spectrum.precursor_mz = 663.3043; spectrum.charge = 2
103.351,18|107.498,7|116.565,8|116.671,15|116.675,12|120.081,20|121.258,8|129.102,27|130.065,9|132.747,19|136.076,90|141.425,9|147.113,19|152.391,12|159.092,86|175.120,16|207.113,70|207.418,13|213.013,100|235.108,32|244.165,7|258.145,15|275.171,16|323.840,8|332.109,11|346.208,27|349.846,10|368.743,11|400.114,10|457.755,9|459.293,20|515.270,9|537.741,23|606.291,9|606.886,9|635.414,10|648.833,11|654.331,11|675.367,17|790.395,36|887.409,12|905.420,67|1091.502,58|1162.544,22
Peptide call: YAWDDTDLAQK
Estimated confidence: 99%
Modified residues: none; Molecular formula: C59H84N14O21; Error: +0.4 ppm; Matched intensity: 63%
Annotated peaks: y1-18 (129.10), immonium Y (136.08), y1 (147.11), immonium W (159.09), a2 (207.11), b2 (235.11), y2-17 (258.15), y2 (275.17), internal-DDT (332.11), y3 (346.21), y4 (459.29), y9-17^2 (537.74), y6 (675.37), y7 (790.40), y8-18 (887.41), y8 (905.42), y9 (1091.50), y10 (1162.54)

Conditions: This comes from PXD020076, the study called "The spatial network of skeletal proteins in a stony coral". Source organism: Stylophora pistillata. Experimental condition: material: skeleton (cleaned skeletal powder); treatment: BS3 cross-linking; extract: EDTA-soluble skeletal organic matrix. For digestion, trypsin was used. Acquired on Q Exactive HF.